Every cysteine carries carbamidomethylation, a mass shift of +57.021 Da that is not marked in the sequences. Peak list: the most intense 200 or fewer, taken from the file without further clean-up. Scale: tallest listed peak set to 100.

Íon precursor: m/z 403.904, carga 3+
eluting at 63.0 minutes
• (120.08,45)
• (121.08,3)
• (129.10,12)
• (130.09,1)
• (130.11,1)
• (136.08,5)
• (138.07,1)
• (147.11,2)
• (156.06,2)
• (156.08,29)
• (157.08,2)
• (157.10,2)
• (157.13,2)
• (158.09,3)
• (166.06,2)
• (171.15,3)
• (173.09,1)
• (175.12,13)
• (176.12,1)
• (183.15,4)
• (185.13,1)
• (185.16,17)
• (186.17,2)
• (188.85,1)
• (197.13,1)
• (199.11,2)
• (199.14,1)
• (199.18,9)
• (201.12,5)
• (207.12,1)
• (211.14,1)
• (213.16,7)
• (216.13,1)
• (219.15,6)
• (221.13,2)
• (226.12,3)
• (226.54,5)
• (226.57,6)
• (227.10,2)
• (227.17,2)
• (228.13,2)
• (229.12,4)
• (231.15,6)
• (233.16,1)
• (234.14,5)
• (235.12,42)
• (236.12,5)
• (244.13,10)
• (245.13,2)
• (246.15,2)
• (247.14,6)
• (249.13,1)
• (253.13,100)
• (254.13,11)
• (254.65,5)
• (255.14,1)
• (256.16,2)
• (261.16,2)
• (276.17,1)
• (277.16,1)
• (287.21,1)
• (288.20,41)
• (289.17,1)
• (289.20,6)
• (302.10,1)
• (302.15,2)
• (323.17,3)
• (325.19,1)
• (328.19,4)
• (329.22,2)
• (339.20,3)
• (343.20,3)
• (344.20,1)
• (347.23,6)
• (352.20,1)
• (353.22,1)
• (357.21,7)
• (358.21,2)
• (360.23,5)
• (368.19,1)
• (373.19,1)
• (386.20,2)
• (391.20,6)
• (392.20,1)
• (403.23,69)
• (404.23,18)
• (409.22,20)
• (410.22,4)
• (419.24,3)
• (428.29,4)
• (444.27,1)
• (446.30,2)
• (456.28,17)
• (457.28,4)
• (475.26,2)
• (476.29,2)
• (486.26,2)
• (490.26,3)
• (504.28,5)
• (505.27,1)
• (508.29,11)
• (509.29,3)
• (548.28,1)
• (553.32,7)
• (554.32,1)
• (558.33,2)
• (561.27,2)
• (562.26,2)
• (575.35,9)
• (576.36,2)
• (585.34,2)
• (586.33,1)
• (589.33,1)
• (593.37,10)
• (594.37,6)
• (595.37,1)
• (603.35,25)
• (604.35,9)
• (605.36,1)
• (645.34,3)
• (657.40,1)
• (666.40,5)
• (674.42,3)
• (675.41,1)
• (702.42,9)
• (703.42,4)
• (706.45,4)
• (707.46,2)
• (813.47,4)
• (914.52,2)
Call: KDIVFVVGVPH
Certainty: confident, 99%
Chemical formula: C58H92N14O14
Cleavages seen: 9 of 10
Protein: DUF3798 domain-containing protein (Ferpe_1690, H9UE05)
Protein positions: 106-116
Measured neutral mass: 1208.690 Da
What each peak is: y2 253.13, immonium F 120.08, y2-H2O 235.12, y1 156.08, b5 603.35, y4 409.22, b4 456.28, IV-CO internal 185.16, VG-CO internal 129.10, y5 508.29, y2 iso1 254.13, b2 244.13, b6 702.42, b5 iso1 604.35, a5 575.35, IV internal 213.16, b3 357.21, VF-CO internal 219.15, VF internal 247.14, y5^2+ 254.65, IVF internal 360.23, y2-H2O iso1 236.12, DI-CO internal 201.12, DI internal 229.12, DIV internal 328.19, b6 iso1 703.42, a4 428.29, b4 iso1 457.28, y4 iso1 410.22, VV-CO internal 171.15, b3-H2O 339.20, b6-NH3^2+ 343.20, a6 674.42, y5 iso1 509.29, immonium F iso1 121.08, b2-H2O 226.12, a5 iso1 576.36, DIVF internal 475.26, a3 329.22, VG internal 157.10, b2-NH3 227.10, b5-H2O 585.34, b2 iso1 245.13, IV-CO internal iso1 186.17, y1 iso1 157.08, VVG internal 256.16, y1-H2O 138.07, VGVP internal 353.22, b5-NH3 586.33, precursor^2+ 605.36, y3 352.20, VV internal 199.14, VP internal 197.13, VG-CO internal iso1 130.11, a2 216.13

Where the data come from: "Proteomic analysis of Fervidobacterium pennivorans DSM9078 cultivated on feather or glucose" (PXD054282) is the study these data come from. Organism: Fervidobacterium pennivorans DSM 9078. Sample conditions: strain: DSM 9078; genome: CP003260. Peptides were generated by digestion with trypsin. The mass spectrometer used for acquisition was Orbitrap Exploris 480.